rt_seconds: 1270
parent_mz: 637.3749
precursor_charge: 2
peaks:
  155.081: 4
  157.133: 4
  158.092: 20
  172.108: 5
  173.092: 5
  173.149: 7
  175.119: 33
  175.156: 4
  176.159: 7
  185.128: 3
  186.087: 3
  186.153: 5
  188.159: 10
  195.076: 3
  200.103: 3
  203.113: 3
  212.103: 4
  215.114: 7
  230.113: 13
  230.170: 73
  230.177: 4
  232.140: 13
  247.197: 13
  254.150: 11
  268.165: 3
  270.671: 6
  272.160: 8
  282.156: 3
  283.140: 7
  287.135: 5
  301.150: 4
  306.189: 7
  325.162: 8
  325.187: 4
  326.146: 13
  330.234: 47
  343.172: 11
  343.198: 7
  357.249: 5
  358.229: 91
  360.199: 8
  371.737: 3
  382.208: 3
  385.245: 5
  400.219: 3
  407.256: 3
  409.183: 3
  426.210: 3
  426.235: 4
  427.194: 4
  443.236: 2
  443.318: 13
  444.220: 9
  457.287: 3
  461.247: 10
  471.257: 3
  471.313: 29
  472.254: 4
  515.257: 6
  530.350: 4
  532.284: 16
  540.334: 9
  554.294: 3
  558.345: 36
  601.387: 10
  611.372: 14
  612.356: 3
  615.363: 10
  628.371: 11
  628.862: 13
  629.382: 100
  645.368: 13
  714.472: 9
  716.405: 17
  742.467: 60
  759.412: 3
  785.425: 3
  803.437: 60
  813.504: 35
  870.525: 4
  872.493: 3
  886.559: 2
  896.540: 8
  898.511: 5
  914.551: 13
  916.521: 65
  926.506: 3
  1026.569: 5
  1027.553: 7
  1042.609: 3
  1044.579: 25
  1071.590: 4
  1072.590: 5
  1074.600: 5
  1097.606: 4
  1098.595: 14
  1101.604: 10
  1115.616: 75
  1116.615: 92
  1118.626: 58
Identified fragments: 175.119 y1+ +R; 232.140 y2+ +G; 360.199 y3+ +Q; 461.247 y4+ +T; 532.284 y5+ +A; 645.368 y6+ +I; 716.405 y7+ +A; 803.437 y8+ +S; 916.521 y9+ +I; 358.229 b1+ +(+229.16)-Q; 471.313 b2+ +I; 558.345 b3+ +S; 629.382 b4+ +A; 742.467 b5+ +I; 813.504 b6+ +A; 914.551 b7+ +T; 1042.609 b8+ +Q; 158.092 y1-NH3+; 215.114 y2-NH3+; 343.172 y3-NH3+; 443.236 y4-H2O+; 444.220 y4-NH3+; 515.257 y5-NH3+; 785.425 y8-H2O+; 898.511 y9-H2O+; 540.334 b3-H2O+; 611.372 b4-H2O+; 612.356 b4-NH3+; 896.540 b7-H2O+; 330.234 a1+; 443.318 a2+; 530.350 a3+; 601.387 a4+; 714.472 a5+; 886.559 a7+; 628.371 prec-H2O++; 628.862 prec-NH3++; 155.081 int AT-H2O; 157.133 int AI-CO; 173.092 int AT; 185.128 int AI; 186.087 int QG; 212.103 int TQ-H2O; 230.113 int TQ; 254.150 int ISA-H2O; 272.160 int ISA; 283.140 int ATQ-H2O; 287.135 int TQG; 301.150 int ATQ; 343.198 int SAIA; 385.245 int ISAI; 230.170 tag ion
Sequence: (+229.16)-QISAIATQGR
ID confidence: 99%
PTMs: a TMT 6/10/11-plex tag on the N-terminus
Molecular formula: C51[13C]4H97N16[15N]O17
Calculated mass: 1272.7353 Da
Mass error: -0.0 ppm
Matched intensity: 67%
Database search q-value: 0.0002
Measured neutral mass: 1272.735 Da

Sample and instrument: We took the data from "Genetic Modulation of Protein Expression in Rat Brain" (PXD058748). Biological source: Rattus norvegicus. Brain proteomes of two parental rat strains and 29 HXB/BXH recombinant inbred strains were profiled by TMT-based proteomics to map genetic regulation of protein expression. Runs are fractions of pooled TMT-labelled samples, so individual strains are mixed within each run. Sample details: material: whole brain. Digestion enzyme: trypsin. Recorded with HCD fragmentation (instrument: Orbitrap Fusion).